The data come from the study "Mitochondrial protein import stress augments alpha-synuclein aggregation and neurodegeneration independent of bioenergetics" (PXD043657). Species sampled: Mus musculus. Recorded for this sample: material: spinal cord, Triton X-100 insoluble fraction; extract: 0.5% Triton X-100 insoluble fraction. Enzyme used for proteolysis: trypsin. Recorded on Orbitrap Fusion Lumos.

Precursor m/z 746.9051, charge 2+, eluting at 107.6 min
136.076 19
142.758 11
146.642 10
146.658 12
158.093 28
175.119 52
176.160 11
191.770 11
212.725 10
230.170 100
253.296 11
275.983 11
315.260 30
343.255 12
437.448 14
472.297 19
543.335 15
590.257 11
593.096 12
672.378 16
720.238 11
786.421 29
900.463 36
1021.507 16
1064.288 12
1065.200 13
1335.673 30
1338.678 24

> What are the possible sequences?
[TMT6plex]-LEAENNLAAYR
Estimated confidence: 0.99

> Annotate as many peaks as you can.
175.119 = y1, 1021.507 = y9, 343.255 = b1, 472.297 = b2, 543.335 = b3, 672.378 = b4, 786.421 = b5, 900.463 = b6, 158.093 = y1-NH3, 315.260 = a1, 136.076 = immonium Y, 230.170 = intact tag

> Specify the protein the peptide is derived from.
Glial fibrillary acidic protein (Gfap, P03995), residues 160 to 170.

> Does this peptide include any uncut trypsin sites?
Missed sites: 0.

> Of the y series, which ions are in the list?
y1 and y9.